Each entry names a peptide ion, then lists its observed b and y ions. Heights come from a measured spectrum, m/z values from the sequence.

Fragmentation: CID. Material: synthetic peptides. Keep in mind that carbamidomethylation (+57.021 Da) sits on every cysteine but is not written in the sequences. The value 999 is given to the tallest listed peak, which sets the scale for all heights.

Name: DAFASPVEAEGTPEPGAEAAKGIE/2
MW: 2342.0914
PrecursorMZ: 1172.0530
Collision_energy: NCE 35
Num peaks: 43
334.140 9 b3
405.177 23 b4
446.261 71 y4
492.209 48 b5
517.298 52 y5
588.335 68 y6
589.262 34 b6
635.320 5 y13^2
688.330 49 b7
717.378 55 y7
728.352 14 y15^2
788.415 43 y8
817.373 83 b8
845.436 16 y9
888.410 124 b9
926.452 411 y19^2
942.489 999 y10
969.968 294 y20^2
1005.487 142 y21^2
1013.474 10 b21^2
1017.452 222 b10
1041.984 68 b22^2
1071.532 43 y11
1074.474 68 b11
1079.021 159 y22^2
1114.540 141 y23^2
1175.521 92 b12
1269.632 128 y13
1272.574 8 b13
1326.654 359 y14
1401.617 250 b14
1455.696 149 y15
1498.670 3 b15
1526.733 157 y16
1555.691 9 b16
1626.728 31 b17
1655.776 122 y17
1754.844 12 y18
1755.771 46 b18
1826.808 29 b19
1851.897 150 y19
1897.845 50 b20
1938.929 47 y20

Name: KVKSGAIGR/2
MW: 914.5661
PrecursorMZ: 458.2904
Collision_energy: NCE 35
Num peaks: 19
175.119 712 y1
222.152 3 b4^2
228.171 61 b2
232.140 19 y2
237.145 13 y5^2
286.182 113 b6^2
345.224 999 y3
356.266 83 b3
371.235 21 b8^2
416.262 136 y4
443.298 252 b4
473.283 18 y5
500.319 32 b5
560.315 26 y6
571.356 37 b6
684.440 13 b7
688.410 659 y7
741.462 163 b8
787.478 18 y8

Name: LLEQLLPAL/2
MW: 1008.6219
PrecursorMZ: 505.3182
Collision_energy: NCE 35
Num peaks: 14
203.139 14 y2
227.175 5 b2
300.192 857 y3
356.218 11 b3
413.276 273 y4
484.277 48 b4
526.360 16 y5
597.361 242 b5
654.419 8 y6
710.445 999 b6
783.461 6 y7
807.497 15 b7
878.535 67 b8
896.545 3 y8

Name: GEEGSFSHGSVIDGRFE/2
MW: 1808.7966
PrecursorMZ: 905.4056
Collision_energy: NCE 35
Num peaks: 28
295.129 23 y2
316.114 17 b3
373.135 13 b4
416.167 7 b8^2
451.230 22 y3
460.167 23 b5
488.194 15 b10^2
490.246 20 y9^2
508.251 999 y4
537.728 4 b11^2
558.775 77 y10^2
594.270 4 b12^2
602.291 42 y11^2
607.236 24 b6
623.278 408 y5
675.826 82 y12^2
680.294 8 b14^2
694.268 24 b7
719.341 89 y13^2
736.362 337 y6
747.852 321 y14^2
758.345 351 b15^2
812.374 379 y15^2
831.327 510 b8
831.879 325 b16^2
835.431 171 y7
876.895 51 y16^2
888.348 129 b9

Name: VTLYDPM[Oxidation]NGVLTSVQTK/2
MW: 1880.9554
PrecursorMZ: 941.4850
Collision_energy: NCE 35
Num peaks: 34
314.207 19 b3
376.219 79 y3
438.263 2 y8^2
475.287 68 y4
477.271 40 b4
562.320 238 y5
592.298 256 b5
597.313 16 y11^2
645.840 297 y12^2
663.367 299 y6
689.350 15 b6
703.353 128 y13^2
776.451 511 y7
784.885 217 y14^2
836.386 95 b7
841.427 489 y15^2
875.520 76 y8
891.951 63 y16^2
932.541 435 y9
950.429 12 b8
1007.450 38 b9
1046.584 93 y10
1106.519 244 b10
1193.620 37 y11
1219.603 142 b11
1290.672 999 y12
1320.650 114 b12
1405.699 424 y13
1407.682 50 b13
1506.751 94 b14
1568.762 63 y14
1634.809 37 b15
1681.847 19 y15
1735.857 24 b16

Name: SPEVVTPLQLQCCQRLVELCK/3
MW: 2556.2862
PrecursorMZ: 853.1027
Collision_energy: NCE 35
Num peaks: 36
275.139 28 y4^2
307.143 67 y2
314.135 752 b3
381.215 59 y6^2
413.203 999 b4
420.228 96 y3
459.266 79 y7^2
512.271 854 b5
523.295 21 y8^2
549.270 149 y4
603.310 62 y9^2
613.319 639 b6
648.339 77 y5
683.325 344 y10^2
710.372 128 b7
747.355 166 y11^2
761.423 85 y6
823.456 143 b8
867.926 270 y13^2
898.943 45 b15^2
917.524 67 y7
924.468 142 y14^2
951.515 87 b9
955.485 29 b16^2
1045.582 34 y8
1064.599 377 b10
1069.540 121 b18^2
1192.657 71 b11
1205.613 24 y9
1206.098 24 b20^2
1235.634 64 y20^2
1352.688 18 b12
1365.644 22 y10
1493.702 3 y11
1512.719 7 b13
1640.777 3 b14

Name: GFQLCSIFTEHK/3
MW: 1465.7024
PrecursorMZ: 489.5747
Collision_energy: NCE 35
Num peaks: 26
142.589 1 y2^2
147.113 2 y1
205.097 128 b2
207.111 1 y3^2
257.635 2 y4^2
284.172 5 y2
331.169 15 y5^2
333.156 66 b3
387.711 4 y6^2
413.214 2 y3
431.227 14 y7^2
446.240 25 b4
511.242 112 y8^2
514.262 11 y4
567.784 693 y9^2
606.270 5 b5
631.814 999 y10^2
661.330 30 y5
693.302 3 b6
705.348 6 y11^2
774.414 2 y6
806.387 3 b7
861.446 5 y7
953.455 1 b8
1021.477 4 y8
1134.561 1 y9